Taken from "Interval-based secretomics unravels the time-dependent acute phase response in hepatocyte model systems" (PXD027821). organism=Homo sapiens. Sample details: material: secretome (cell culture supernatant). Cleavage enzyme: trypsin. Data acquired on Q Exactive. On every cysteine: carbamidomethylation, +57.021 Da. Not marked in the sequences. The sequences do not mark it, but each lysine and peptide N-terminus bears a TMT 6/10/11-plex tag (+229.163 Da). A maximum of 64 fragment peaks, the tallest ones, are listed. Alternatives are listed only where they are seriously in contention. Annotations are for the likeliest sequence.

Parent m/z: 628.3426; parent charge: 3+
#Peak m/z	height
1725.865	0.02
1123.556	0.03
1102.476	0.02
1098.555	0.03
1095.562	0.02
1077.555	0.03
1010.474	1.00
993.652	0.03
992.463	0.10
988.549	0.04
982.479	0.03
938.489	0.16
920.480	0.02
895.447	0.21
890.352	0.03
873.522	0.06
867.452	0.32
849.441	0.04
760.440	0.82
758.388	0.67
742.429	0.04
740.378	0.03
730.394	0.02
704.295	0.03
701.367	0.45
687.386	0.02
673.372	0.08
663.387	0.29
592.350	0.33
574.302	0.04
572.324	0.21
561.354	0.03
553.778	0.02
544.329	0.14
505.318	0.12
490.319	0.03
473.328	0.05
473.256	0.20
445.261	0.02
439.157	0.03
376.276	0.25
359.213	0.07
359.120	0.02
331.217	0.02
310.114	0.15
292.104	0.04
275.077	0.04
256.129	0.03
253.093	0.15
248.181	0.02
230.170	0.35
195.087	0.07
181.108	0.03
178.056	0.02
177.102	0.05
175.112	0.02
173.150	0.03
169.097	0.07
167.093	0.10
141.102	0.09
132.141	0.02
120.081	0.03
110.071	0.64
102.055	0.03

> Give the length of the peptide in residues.
Its length is 13 residues.

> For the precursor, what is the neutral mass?
Take the m/z, subtract 1.00728, multiply what remains by 3, and you get 1882.006 Da.

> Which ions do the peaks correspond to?
b7 1010.474; y5 760.440; b5 758.388; imm. H 110.071; b4 701.367; intact tag 230.170; y3 592.350; a6 867.452; y4 663.387; y1 376.276; b6 895.447; b3 572.324; b2 473.256; int GHD 310.114; int HD 253.093; a3 544.329; y2 505.318; int GH-CO 167.093; b7-H2O 992.463; int PA-CO 141.102; a4 673.372; int PA 169.097; int GH 195.087; b1 359.213; y6 873.522; y7 988.549; y5-H2O 742.429; int EGHD 439.157; b8 1123.556; b5-H2O 740.378; a7 982.479; imm. E 102.055; int PAS 256.129; a8 1095.562; a1 331.217; a5 730.394; a2 445.261

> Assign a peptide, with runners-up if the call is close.
ENVEGHDLPASEK - 90%